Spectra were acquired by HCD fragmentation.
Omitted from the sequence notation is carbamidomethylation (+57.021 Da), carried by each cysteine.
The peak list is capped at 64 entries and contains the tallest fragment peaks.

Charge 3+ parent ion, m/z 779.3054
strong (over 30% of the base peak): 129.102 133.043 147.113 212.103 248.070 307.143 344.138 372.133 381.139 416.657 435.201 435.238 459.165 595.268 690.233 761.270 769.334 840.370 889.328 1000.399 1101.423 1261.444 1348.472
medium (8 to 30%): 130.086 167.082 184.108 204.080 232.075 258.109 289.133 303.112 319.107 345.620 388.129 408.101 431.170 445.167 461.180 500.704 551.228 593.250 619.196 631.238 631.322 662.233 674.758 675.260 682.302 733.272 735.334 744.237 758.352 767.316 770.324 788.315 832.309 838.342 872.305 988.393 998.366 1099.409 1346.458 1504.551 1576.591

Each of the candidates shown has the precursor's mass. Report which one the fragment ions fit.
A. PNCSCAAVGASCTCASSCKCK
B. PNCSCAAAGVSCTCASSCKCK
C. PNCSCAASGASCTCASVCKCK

B, PNCSCAAAGVSCTCASSCKCK.

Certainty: 0.99
Peak identities: 147.113 y1, 307.143 y2, 435.238 y3, 595.268 y4, 682.302 y5, 769.334 y6, 840.370 y7, 1000.399 y8, 500.704 y8(2+), 551.228 y9(2+), 631.238 y10(2+), 674.758 y11(2+), 788.315 y14(2+), 212.103 b2, 372.133 b3, 459.165 b4, 619.196 b5, 690.233 b6, 761.270 b7, 832.309 b8, 889.328 b9, 988.393 b10, 129.102 y1-H2O, 130.086 y1-NH3, 289.133 y2-H2O, 744.237 b7-NH3, 872.305 b9-NH3, 184.108 a2, 344.138 a3, 431.170 a4, 733.272 a7, 204.080 int CA-CO, 232.075 int CA, 248.070 int CS, 303.112 int CAA, 319.107 int SCA, 408.101 int CSC, 133.043 Imm-C(cam), 675.260 y11(2+) M+1